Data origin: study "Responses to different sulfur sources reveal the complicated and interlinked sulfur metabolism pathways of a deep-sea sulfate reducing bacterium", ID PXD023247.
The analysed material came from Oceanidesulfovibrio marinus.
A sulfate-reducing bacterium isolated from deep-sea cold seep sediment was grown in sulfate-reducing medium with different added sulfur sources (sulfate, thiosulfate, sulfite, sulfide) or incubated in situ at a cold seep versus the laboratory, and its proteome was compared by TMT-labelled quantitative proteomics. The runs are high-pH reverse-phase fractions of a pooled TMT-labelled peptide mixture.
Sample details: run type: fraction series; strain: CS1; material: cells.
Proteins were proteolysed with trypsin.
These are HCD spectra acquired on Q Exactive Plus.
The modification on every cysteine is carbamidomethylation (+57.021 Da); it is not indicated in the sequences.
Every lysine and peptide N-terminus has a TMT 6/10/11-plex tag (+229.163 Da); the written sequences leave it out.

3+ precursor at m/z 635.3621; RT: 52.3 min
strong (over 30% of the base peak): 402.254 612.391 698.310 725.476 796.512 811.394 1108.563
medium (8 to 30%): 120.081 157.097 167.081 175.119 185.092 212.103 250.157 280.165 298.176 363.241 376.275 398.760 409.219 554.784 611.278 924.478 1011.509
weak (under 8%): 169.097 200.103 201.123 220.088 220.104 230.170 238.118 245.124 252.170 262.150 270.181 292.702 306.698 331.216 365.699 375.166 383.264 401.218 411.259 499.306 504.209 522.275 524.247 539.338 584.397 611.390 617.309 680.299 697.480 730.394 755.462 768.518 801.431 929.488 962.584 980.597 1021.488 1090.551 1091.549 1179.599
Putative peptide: TAPILAPSLLSSDFSR (99%)
PTMs: only the fixed ones
Chemical formula: C83[13C]4H143N20[15N]O26
Monoisotopic mass: 1903.0618 Da
Explained intensity: 81%
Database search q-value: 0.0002
Protein's organism: Oceanidesulfovibrio marinus
Matched peaks:
m/z 120.081: immonium F
m/z 157.097: int. PS-CO
m/z 167.081: int. PS-H2O
m/z 169.097: int. AP
m/z 175.119: y_1+
m/z 185.092: int. PS
m/z 201.123: int. SL
m/z 230.170: cleaved tag
m/z 245.124: y_2-NH3+
m/z 262.150: y_2+
m/z 280.165: int. PSL-H2O
m/z 298.176: int. PSL
m/z 331.216: b_1+
m/z 402.254: b_2+
m/z 409.219: y_3+
m/z 411.259: int. PSLL
m/z 499.306: b_3+
m/z 524.247: y_4+
m/z 554.784: y_10++
m/z 584.397: a_4+
m/z 611.278: y_5+
m/z 612.391: b_4+
m/z 680.299: y_6-H2O+
m/z 697.480: a_5+
m/z 698.310: y_6+
m/z 725.476: b_5+
m/z 768.518: a_6+
m/z 796.512: b_6+
m/z 811.394: y_7+
m/z 924.478: y_8+
m/z 962.584: b_8-H2O+
m/z 980.597: b_8+
m/z 1011.509: y_9+
m/z 1090.551: y_10-H2O+
m/z 1091.549: y_10-H2O+ M+1
m/z 1108.563: y_10+
m/z 1179.599: y_11+